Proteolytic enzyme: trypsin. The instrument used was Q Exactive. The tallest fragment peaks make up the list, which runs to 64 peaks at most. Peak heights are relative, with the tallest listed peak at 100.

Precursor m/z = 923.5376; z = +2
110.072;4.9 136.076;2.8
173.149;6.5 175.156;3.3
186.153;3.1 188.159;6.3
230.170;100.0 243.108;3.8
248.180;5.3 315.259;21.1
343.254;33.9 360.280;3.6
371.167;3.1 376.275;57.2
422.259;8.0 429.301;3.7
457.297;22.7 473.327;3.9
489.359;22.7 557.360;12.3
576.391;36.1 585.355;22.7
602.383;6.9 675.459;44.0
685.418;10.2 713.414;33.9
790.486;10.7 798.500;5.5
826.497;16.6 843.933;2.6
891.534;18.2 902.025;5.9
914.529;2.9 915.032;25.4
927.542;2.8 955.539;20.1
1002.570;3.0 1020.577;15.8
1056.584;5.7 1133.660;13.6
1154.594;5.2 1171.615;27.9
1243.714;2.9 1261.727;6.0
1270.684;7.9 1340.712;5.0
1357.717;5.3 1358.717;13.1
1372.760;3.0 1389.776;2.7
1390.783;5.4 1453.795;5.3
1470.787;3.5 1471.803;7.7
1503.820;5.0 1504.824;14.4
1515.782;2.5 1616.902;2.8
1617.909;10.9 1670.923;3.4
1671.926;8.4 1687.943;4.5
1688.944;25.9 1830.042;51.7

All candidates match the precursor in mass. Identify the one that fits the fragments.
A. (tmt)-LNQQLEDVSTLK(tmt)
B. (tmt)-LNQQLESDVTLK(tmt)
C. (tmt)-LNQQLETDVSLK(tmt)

The answer is (tmt)-LNQQLETDVSLK(tmt), option C.

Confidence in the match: 99%
Explained peaks:
ion	m/z
y1	376.275
y2	489.359
y3	576.391
y4	675.459
y5	790.486
y6	891.534
y7	1020.577
y8	1133.660
y9	1261.727
y10	1389.776
y11	1503.820
b1	343.254
b2	457.297
b3	585.355
b4	713.414
b5	826.497
b6	955.539
b7	1056.584
b8	1171.615
b9	1270.684
b10	1357.717
b11	1470.787
y7-H2O	1002.570
y9-H2O	1243.714
y10-NH3	1372.760
b8-NH3	1154.594
a1	315.259
a2	429.301
a3	557.360
a4	685.418
a5	798.500
a6	927.542
p-H2O 2+	914.529
p-NH3 2+	915.032
internal-NQ	243.108
internal-NQQ	371.167
cleaved tag	230.170